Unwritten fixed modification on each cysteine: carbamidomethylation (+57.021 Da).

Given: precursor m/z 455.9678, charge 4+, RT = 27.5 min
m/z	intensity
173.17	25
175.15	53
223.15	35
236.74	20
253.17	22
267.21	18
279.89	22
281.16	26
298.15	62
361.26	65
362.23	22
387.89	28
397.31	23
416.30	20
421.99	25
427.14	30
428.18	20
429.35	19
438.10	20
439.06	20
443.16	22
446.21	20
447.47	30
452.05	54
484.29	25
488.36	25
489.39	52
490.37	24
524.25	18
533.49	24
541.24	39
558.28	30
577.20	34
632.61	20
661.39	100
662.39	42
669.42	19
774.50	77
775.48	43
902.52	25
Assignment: CHEGGQSYKIGDKWR [secure, 99%]
PTMs: only the fixed ones; Molecular formula: C78H117N25O24S; Mass error: -0.2 ppm; Intensity explained: 61%; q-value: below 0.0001; Source protein: Fibronectin (Fn1, P11276); Species: Mus musculus; Measured neutral mass: 1819.842 Da; Stretches of unproven order: C1-H2, G11-D12
Assigned peaks: 175.15 = y1 | 298.15 = b2 | 361.26 = y2 | 362.23 = y2 isotope | 387.89 = y6^2 or b10^3 | 427.14 = b3 | 452.05 = y7^2 | 484.29 = b4 | 489.39 = y3 | 533.49 = y8^2 | 541.24 = b5 | 577.20 = y9^2 | 661.39 = y5 | 662.39 = y5 isotope | 669.42 = y11^2 or b6 | 774.50 = y6 | 775.48 = y6 isotope | 902.52 = y7

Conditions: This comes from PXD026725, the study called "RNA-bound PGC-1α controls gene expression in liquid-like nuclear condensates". Species sampled: Mus musculus. The protease here was trypsin. Fragment tolerance: 0.5 m/z.